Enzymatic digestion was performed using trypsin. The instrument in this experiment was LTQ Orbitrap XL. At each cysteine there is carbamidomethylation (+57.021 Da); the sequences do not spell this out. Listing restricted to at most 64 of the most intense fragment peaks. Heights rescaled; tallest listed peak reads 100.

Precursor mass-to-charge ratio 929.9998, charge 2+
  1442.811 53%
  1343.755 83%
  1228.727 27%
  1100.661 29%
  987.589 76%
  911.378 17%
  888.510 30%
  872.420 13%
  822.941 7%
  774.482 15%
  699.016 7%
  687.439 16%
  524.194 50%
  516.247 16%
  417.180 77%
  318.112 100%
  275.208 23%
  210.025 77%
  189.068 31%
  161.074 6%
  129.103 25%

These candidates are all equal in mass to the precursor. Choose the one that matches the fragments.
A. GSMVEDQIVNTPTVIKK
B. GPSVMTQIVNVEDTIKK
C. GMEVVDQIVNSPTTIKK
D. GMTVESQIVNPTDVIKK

Answer: C

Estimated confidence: 0.99
Peaks accounted for: {"y1-H2O": 129.10, "a2": 161.07, "b2": 189.07, "y2": 275.21, "b3": 318.11, "b4": 417.18, "b5": 516.25, "y6": 687.44, "y7": 774.48, "b8": 872.42, "y8": 888.51, "y9": 987.59, "y10": 1100.66, "y11": 1228.73, "y12": 1343.76, "y13": 1442.81}